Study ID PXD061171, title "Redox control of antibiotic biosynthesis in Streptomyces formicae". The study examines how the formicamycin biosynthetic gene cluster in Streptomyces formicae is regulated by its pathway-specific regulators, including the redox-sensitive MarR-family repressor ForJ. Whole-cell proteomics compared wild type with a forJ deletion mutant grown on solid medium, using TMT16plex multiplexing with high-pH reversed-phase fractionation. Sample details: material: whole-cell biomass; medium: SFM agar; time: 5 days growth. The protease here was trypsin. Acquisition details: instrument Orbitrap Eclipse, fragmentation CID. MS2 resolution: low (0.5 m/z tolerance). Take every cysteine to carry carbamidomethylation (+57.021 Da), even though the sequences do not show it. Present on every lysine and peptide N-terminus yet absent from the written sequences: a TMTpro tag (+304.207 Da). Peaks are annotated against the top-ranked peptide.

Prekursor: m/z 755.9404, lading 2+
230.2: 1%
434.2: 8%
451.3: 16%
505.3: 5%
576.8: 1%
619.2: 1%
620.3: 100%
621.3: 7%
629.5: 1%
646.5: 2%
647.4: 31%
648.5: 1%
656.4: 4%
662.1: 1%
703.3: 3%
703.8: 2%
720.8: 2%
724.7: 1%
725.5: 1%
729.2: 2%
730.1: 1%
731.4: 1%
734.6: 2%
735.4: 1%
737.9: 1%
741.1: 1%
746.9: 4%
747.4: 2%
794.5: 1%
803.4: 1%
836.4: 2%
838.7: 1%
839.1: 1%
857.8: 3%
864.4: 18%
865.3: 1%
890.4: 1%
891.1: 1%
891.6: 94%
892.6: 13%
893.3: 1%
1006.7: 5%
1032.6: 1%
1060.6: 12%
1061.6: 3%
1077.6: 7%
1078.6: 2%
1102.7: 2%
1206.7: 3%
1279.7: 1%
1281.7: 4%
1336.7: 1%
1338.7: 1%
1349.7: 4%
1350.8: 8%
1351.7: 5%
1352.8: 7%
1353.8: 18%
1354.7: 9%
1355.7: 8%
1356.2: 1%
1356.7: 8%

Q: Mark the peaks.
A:
y1	451.3
y3	647.4
y5	891.6
y6	1006.7
y7	1077.6
b1	434.2
b2	505.3
b3	620.3
b5	864.4
b7	1060.6
p-18^2	746.9
b3 M+1	621.3
y3 M+1	648.5
b5 M+1	865.3
y5 M+1	892.6
b7 M+1	1061.6
y7 M+1	1078.6

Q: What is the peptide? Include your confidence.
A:
  EADPFPVK - firm, 99%

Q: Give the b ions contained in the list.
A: b1, b2, b3, b5 and b7.

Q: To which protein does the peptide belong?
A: 4-hydroxyphenylpyruvate dioxygenase (KY5_3070c, A0A291Q949), residues 17 to 24.